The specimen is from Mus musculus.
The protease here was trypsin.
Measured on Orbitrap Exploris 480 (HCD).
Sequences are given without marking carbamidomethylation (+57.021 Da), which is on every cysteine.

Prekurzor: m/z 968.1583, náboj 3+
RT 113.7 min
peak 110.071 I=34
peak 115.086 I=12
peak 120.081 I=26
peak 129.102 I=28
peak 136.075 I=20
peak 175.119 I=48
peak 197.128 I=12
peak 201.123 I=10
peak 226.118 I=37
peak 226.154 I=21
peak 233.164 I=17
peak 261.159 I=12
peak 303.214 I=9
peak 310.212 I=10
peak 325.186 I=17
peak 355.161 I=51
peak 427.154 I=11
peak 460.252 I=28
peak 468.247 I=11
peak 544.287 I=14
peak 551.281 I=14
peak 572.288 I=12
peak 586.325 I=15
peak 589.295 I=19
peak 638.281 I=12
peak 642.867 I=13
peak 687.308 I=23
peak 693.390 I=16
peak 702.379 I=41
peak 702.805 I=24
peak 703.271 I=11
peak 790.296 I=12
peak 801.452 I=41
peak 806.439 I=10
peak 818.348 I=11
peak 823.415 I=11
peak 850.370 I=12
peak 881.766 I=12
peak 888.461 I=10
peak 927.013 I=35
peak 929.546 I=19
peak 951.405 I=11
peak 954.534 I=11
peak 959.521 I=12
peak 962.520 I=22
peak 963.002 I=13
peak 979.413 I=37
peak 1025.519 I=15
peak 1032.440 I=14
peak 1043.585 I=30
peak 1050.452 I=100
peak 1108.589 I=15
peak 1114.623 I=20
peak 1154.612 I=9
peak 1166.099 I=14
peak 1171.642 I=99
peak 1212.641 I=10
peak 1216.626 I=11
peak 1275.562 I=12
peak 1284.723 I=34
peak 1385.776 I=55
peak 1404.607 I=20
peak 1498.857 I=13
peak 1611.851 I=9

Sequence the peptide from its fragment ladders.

Given a precursor m/z of 968.1583 and a charge of 3+, the neutral mass equals 2901.453 Da.

y series, C-terminal end first, starting from the mass of water plus a proton (19.018):
y1 175.119: +156.101 = R
y 460.252: +285.133 = a gap that could be E + R, or V + W
y 589.295: +129.043 = E
y 702.379: +113.084 = L/I
y 801.452: +99.073 = V
y 929.546: +128.094 = K
y 1043.585: +114.039 = N
y 1114.623: +71.038 = A
y 1171.642: +57.019 = G
y 1284.723: +113.081 = L/I
y 1385.776: +101.053 = T
y 1498.857: +113.081 = L/I
From the final y ion to the full peptide (MH+): 1403.60 = a gap of unknown composition

b ladder, read from the N-terminal end, beginning with a proton (1.007):
b2 261.159: +260.152 = a gap that could be F + L/I
b 572.288: +311.129 = a gap of unknown composition
b 687.308: +115.020 = D
b 850.370: +163.062 = Y
b 979.413: +129.043 = E
b 1050.452: +71.039 = A
b 1275.562: +225.110 = a gap that could be P + Q
b 1404.607: +129.045 = E

Together the steps give <260.152><311.129>DYEA<225.110>ELTLGANKVLE<285.133>R, with each open stretch written as its mass. Mass does not tell L from I, so L stands for either.

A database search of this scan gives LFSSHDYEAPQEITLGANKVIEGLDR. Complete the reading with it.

- LF: calculated 260.152, observed 260.152
- SSH: calculated 311.123, observed 311.129
- PQ: calculated 225.111, observed 225.110
- GLD: calculated 285.132, observed 285.133
Whole peptide: calculated 2901.451 Da, measured 2901.453.

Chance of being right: 99%
Fragment annotation: 1050.452 is b9, 1171.642 is y11, 1385.776 is y13, 355.161 is int PQE, 175.119 is y1, 702.379 is y6, 801.452 is y7, 979.413 is b8, 226.118 is int PQ, 927.013 is y17²⁺, 1284.723 is y12, 110.071 is imm H, 1043.585 is y9, 460.252 is y4, 120.081 is imm F, 702.805 is b12²⁺, 687.308 is b6, 962.520 is y18²⁺, 1114.623 is y10, 1404.607 is b12, 136.075 is imm Y, 589.295 is y5, 929.546 is y8, 233.164 is a2, 693.390 is y13²⁺, 586.325 is y11²⁺, 1108.589 is y20²⁺, 1166.099 is y21²⁺, 1032.440 is b9-H2O, 544.287 is a5, 642.867 is y12²⁺, 1498.857 is y14, 850.370 is b7, 638.281 is b11²⁺, 572.288 is b5, 1275.562 is b11, 261.159 is b2, 427.154 is int SSHD, 468.247 is int PQEI, 1154.612 is y11-NH3